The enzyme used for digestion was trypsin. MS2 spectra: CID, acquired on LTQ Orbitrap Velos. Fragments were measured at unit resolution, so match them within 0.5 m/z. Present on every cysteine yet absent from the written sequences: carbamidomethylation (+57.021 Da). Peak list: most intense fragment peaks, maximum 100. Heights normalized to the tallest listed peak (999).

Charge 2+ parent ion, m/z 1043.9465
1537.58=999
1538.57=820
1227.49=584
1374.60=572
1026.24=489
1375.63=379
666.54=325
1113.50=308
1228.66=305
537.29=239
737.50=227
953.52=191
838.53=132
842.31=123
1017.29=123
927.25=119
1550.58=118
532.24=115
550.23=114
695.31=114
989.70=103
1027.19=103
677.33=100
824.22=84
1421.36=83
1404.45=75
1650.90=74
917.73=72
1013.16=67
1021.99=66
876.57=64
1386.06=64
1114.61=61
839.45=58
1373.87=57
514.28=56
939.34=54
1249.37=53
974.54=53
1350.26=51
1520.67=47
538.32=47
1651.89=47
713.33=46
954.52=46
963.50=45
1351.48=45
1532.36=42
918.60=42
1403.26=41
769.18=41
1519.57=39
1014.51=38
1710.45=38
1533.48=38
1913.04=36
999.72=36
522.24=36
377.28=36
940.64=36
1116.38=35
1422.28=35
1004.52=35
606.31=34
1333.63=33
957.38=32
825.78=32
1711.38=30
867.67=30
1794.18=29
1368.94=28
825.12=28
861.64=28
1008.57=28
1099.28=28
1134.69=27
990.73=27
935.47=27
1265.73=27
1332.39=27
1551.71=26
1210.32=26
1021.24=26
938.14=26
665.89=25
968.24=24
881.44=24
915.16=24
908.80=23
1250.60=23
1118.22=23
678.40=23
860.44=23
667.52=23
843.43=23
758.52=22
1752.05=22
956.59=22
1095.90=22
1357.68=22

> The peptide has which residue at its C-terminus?
Arginine, symbol R.

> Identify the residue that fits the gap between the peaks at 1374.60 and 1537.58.
Measured gap 162.98 versus residue mass 163.06: a match to tyrosine (Y).

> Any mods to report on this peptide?
No modification to report.

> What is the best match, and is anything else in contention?
YATTIYFNCDTAECTTR (very strong)

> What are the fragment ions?
y3 377.28, y4 537.29, y5 666.54, y6 737.50, y7 838.53, y8 953.52, y9 1113.50, y10 1227.49, y11 1374.60, y12 1537.58, y15++ 927.25, b5 550.23, b6 713.33, b7 860.44, b8 974.54, b9 1134.69, b12 1421.36, b13 1550.58, y8-H2O 935.47, y12-H2O 1519.57, y12-NH3 1520.67, b5-H2O 532.24, b6-H2O 695.31, b7-H2O 842.31, b8-H2O 956.59, b9-H2O 1116.38, b11-NH3 1333.63, y4 M+1 538.32, y5 M+1 667.52, y7 M+1 839.45, b7-H2O M+1 843.43, y8 M+1 954.52, y9 M+1 1114.61, y10 M+1 1228.66, y11 M+1 1375.63, b12 M+1 1422.28, y12 M+1 1538.57, b13 M+1 1551.71